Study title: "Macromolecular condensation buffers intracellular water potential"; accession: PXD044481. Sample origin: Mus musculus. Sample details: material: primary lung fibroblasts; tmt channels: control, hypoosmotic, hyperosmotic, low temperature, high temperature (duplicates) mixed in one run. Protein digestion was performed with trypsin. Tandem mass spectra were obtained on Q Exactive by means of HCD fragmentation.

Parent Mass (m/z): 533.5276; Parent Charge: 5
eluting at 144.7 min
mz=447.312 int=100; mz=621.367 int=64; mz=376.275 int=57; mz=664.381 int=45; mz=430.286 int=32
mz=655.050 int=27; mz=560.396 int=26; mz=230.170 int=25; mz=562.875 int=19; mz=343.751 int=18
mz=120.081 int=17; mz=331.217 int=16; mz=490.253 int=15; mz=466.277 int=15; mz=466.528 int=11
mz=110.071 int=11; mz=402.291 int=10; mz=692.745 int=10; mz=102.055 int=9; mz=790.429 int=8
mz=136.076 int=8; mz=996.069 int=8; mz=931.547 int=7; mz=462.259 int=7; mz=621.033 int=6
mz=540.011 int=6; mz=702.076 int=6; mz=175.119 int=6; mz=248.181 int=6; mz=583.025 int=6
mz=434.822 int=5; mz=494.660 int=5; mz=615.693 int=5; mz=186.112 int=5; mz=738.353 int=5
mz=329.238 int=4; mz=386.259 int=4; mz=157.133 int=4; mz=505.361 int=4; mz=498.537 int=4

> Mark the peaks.
376.275 is y_1+; 447.312 is y_2+; 560.396 is y_3+; 329.238 is b_1+; 343.751 is b_2++; 505.361 is b_5++; 562.875 is b_6++; 540.011 is b_10+++; 583.025 is b_11+++; 931.547 is b_12++; 621.367 is b_12+++; 996.069 is b_13++; 664.381 is b_13+++; 702.076 is b_14+++; 430.286 is y_2-NH3+; 102.055 is imm(E); 110.071 is imm(H); 230.170 is whole tag

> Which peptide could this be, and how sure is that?
[+229.1629]-VK[+229.1629]PLLN[+0.9840]SIRHEDELLAK[+229.1629] - secure

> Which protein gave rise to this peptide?
Myosin-9 (Myh9, Q8VDD5), residues 834 to 850.

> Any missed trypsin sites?
1, on the C-terminal side of R9.

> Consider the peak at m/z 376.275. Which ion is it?
m/z 376.275: y_1+, the last residue (K), charge 1+.